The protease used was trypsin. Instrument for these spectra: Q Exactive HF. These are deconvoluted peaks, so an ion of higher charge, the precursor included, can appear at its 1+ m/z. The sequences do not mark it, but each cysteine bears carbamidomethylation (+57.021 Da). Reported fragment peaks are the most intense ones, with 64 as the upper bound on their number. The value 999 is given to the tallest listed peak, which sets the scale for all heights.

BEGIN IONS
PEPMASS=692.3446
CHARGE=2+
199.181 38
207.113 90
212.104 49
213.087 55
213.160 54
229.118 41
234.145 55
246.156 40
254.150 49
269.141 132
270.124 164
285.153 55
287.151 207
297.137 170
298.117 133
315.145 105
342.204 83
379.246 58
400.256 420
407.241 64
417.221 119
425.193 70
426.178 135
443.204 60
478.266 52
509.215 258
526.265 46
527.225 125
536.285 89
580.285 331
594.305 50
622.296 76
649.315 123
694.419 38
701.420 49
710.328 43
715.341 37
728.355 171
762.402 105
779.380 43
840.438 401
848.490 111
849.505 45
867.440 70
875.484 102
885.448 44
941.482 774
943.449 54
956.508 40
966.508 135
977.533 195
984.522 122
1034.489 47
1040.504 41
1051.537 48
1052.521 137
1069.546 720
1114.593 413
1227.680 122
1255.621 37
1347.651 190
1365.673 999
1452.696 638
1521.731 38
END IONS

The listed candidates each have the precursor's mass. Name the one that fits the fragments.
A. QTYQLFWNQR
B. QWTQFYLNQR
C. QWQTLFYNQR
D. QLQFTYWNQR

(C)

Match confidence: 99%
Peak labels:
* 287.151 = a2+
* 297.137 = b2-H2O+
* 298.117 = b2-NH3+
* 315.145 = b2+
* 417.221 = y3+
* 425.193 = b3-H2O+
* 426.178 = b3-NH3+
* 443.204 = b3+
* 526.265 = y8-H2O++
* 527.225 = b4-NH3+
* 580.285 = y4+
* 710.328 = y5-NH3+
* 840.438 = y6+
* 941.482 = y7+
* 1051.537 = y8-H2O+
* 1052.521 = y8-NH3+
* 1069.546 = y8+
* 1255.621 = y9+